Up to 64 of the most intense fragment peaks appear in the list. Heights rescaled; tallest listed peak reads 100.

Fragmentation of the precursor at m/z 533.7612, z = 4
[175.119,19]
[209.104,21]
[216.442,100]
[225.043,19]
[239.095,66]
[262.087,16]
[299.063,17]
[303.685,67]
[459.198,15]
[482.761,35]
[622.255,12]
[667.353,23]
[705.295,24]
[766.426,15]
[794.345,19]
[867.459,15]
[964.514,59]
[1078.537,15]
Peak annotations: 175.119 [y1] | 209.104 [b2] | 262.087 [internal M[Oxidation]N] | 459.198 [b4] | 482.761 [y8^2] | 622.255 [b5] | 667.353 [y5] | 705.295 [b6-H2O] | 766.426 [y6] | 794.345 [b7] | 867.459 [y7] | 964.514 [y8]
Peptide call: HAYSYTAIM[Oxidation]NPTVNSYKR - 0.99
Modified residues: oxidation on M9
Bond coverage: 9 of 17
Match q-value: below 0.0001
Protein: Glutamine synthetase (glnA, A0AAX1K149)
Protein's organism: Streptococcus mutans

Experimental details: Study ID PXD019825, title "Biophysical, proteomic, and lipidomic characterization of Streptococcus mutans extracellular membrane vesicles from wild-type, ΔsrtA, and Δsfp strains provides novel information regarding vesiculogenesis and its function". Organism of origin: Streptococcus mutans serotype C. The sample: material: cytoplasmic membrane; medium: Terleckyj defined medium; genotype: wild type. Protein digestion was performed with trypsin. Data were collected on Q Exactive HF.